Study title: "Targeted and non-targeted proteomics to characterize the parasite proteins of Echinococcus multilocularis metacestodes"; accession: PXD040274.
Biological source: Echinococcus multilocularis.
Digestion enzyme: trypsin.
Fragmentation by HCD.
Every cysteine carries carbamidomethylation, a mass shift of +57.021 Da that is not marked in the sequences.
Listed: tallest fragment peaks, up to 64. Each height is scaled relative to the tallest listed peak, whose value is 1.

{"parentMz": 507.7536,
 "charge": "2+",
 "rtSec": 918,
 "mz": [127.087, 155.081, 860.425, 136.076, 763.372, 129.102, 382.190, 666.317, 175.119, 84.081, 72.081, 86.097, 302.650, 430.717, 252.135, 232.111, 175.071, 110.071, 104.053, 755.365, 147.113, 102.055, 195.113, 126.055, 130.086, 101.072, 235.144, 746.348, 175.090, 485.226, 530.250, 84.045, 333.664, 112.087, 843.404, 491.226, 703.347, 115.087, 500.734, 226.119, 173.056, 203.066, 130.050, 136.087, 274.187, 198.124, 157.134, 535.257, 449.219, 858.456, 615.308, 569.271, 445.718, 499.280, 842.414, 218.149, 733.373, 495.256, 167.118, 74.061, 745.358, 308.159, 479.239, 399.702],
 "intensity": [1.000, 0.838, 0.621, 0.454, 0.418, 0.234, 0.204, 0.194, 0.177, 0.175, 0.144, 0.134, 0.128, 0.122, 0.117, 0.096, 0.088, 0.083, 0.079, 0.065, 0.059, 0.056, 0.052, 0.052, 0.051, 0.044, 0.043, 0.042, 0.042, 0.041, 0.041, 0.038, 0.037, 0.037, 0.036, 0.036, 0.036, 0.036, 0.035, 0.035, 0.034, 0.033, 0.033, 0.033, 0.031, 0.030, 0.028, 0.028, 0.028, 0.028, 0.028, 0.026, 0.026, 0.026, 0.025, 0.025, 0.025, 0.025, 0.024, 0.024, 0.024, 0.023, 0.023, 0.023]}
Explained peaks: Imm-R-NH3 (112.087), a2 (127.087), Imm-Y (136.076), b2 (155.081), internal-PP-CO (167.118), internal-SS (175.071), y1 (175.119), internal-PP (195.113), b3 (252.135), y6++ (333.664), y7++ (382.190), y8++ (430.717), y9++ (479.239), y5 (569.271), y6 (666.317), y7-H2O (745.358), y7-NH3 (746.348), y7 (763.372), y8-H2O (842.414), y8-NH3 (843.404), y8 (860.425)
Peptide call: GPPPPSSGYR (0.99)
PTMs: none
Molecular formula: C45H67N13O14
Theoretical neutral mass: 1013.4930 Da
Precursor error: -0.4 ppm
Explained intensity: 66%
Bonds covered: 6 of 9
Measured neutral mass: 1013.493 Da